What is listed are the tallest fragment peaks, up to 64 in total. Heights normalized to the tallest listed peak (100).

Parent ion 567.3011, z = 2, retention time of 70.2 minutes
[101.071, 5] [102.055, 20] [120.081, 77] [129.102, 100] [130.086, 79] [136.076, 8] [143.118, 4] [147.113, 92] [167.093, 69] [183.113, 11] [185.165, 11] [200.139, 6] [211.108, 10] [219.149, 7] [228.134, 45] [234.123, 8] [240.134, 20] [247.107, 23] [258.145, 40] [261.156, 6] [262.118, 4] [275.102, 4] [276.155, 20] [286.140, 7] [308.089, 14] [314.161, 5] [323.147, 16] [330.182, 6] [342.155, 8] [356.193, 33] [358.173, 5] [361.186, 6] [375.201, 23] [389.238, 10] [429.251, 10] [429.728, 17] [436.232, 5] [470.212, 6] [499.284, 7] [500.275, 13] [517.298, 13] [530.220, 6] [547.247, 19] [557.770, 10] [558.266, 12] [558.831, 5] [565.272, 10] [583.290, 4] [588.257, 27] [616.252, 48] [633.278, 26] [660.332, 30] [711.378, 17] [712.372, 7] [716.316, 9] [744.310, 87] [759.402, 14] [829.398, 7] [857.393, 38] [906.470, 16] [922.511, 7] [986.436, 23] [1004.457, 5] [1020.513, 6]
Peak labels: 120.081 is F immonium, 129.102 is y1-H2O, 130.086 is y1-NH3, 147.113 is y1, 200.139 is a2, 211.108 is b2-NH3, 228.134 is b2, 261.156 is y2, 358.173 is b3-NH3, 361.186 is int NFV, 375.201 is b3, 530.220 is y4-NH3, 547.247 is y4, 660.332 is y5, 759.402 is b6, 906.470 is y7, 1020.513 is y8
Call: INFVID[+57.0215]NNK
ID confidence: more likely than not
Precursor neutral mass: 1132.588 Da

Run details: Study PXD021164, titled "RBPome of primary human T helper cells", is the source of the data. The origin of the sample is Homo sapiens. Sample conditions: material: CD4+ T helper cells (TH0 culture); treatment: UV crosslinking; extract: oligo-dT RNA interactome capture eluate, RNase treated. Protease for the digest: trypsin. These are HCD spectra acquired on Q Exactive HF.